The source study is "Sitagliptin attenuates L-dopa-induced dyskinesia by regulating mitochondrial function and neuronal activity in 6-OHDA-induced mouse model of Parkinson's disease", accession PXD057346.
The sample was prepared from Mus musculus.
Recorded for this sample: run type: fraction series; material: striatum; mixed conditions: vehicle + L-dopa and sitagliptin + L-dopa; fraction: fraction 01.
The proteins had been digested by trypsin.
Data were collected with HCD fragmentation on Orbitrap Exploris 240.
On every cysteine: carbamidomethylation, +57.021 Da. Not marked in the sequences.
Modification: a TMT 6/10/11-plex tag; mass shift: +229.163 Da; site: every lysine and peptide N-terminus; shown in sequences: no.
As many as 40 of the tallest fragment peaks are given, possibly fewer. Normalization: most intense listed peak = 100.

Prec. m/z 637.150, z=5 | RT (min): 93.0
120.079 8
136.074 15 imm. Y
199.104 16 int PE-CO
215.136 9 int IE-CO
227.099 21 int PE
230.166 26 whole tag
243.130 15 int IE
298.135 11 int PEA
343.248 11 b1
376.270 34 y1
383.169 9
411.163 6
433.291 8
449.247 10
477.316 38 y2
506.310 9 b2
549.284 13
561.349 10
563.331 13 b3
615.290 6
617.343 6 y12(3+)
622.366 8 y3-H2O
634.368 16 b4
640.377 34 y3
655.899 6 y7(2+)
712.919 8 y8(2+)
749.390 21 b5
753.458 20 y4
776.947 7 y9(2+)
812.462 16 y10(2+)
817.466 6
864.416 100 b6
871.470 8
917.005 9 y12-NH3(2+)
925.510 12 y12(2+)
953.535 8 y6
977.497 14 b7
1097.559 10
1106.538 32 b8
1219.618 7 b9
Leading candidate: IYGADDIELLPEAQNKAEIYTK (99%)
Modified residues: only the fixed ones
Monoisotopic mass: 3180.7527 Da
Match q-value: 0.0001
From protein: C-1-tetrahydrofolate synthase, cytoplasmic (Mthfd1, Q922D8)